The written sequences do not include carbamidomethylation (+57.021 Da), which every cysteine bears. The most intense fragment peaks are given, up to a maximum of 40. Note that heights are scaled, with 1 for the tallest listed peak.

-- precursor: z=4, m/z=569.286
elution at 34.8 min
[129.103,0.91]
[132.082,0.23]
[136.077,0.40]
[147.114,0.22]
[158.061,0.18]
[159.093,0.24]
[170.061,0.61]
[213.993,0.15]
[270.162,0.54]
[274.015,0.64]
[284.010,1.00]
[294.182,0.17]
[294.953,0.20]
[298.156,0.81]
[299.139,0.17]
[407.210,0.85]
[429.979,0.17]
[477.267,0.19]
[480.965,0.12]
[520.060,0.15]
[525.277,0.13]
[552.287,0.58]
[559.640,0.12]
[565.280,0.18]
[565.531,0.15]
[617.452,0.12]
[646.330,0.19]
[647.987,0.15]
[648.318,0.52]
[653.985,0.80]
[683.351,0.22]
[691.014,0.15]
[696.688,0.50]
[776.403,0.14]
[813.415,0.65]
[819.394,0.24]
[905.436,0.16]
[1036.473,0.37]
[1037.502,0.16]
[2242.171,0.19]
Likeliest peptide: WKPPQGTDSIKMENGQSTAAK
Estimated confidence: highly likely
Close rivals: n/a
Calculated monoisotopic mass: 2273.1110 Da
Matched intensity: 33%
Bond coverage: 8 of 20
Protein: Poly(U)-binding-splicing factor PUF60 (PUF60, Q9UHX1)
Position in protein: 33-53
Measured neutral mass: 2273.115 Da
Order not shown by the fragments: P3-Q5, G6-K11, N14-Q16, S17-A20
What each peak is: y1-H2O at 129.103, b2-NH3 at 298.156, y19+++ at 653.985, y20+++ at 696.688, y10 at 1036.473, immonium W at 159.093, y16++ at 819.394, y1 at 147.114, y5 at 477.267, y9 at 905.436, y8 at 776.403

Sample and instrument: Sampled organism(s): Homo sapiens. Protein cleavage by trypsin. Fragmented by HCD.